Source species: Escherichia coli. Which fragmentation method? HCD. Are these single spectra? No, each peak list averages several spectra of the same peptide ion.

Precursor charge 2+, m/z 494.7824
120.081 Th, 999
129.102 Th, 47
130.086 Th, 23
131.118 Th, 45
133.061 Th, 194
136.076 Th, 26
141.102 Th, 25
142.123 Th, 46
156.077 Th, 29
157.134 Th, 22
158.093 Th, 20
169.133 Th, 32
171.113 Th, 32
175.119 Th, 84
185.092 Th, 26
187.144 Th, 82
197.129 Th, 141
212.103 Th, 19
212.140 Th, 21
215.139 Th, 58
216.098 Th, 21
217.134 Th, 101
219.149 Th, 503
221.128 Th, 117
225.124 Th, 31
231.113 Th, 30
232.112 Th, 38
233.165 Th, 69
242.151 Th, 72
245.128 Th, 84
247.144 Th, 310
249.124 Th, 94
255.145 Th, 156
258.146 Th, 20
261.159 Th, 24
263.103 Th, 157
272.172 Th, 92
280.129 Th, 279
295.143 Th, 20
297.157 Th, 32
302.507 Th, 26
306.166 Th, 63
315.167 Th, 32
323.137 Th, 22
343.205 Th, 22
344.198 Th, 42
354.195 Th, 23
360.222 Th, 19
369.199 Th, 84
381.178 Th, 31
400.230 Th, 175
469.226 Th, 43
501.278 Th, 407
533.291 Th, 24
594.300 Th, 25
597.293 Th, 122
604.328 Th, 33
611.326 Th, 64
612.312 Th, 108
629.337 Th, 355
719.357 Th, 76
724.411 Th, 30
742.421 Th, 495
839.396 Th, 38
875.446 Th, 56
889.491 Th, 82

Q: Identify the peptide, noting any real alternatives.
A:
* VFLQTGAPR (near certain, 99%)

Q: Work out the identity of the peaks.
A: 120.08 immonium F, 158.09 y1-NH3, 175.12 y1, 219.15 a2, 233.17 internal FL-CO, 242.15 internal LQ, 247.14 b2, 255.15 y2-NH3, 261.16 internal FL, 272.17 y2, 306.17 y6-H2O++, 343.21 y3, 400.23 y4, 501.28 y5, 611.33 y6-H2O, 612.31 y6-NH3, 629.34 y6, 724.41 y7-H2O, 742.42 y7, 889.49 y8

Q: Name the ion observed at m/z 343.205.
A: The peak at m/z 343.205 is the ion y3, which here means the last 3 residues (APR), charge 1+.